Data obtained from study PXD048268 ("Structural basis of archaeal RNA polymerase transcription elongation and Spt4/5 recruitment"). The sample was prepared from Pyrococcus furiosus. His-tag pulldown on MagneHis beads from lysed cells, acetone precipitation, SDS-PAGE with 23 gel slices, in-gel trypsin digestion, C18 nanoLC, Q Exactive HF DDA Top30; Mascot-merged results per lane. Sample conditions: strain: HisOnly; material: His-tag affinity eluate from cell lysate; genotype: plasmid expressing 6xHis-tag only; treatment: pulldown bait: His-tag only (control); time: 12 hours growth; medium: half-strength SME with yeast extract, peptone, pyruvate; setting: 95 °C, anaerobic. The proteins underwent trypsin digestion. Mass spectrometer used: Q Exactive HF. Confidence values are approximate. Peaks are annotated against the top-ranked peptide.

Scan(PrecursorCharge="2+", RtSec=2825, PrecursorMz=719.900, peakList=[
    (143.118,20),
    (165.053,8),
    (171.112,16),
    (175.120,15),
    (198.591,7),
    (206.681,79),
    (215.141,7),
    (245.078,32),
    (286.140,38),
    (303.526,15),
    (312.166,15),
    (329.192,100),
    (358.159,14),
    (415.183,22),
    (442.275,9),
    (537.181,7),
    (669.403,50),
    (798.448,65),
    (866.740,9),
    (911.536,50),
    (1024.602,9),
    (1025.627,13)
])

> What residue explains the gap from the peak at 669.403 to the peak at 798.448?
The gap comes to 129.045. The residue that fits is glutamate (E), residue mass 129.043.

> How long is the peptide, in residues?
14 amino acid residues.

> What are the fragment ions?
a2 143.118, b2 171.112, y1 175.120, internal DE 245.078, b3 286.140, y3-NH3 312.166, y3 329.192, internal LDE 358.159, b4 415.183, y4 442.275, y7 669.403, y8 798.448, y9 911.536, y10 1024.602

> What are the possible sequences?
GLDELIEGGLIPGR (near certain, 99%)

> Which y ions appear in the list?
y1, y3, y4, y7, y8, y9 and y10.

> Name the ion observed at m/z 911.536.
Peak at m/z 911.536, assigned y9: the last 9 residues (IEGGLIPGR), charge 1+.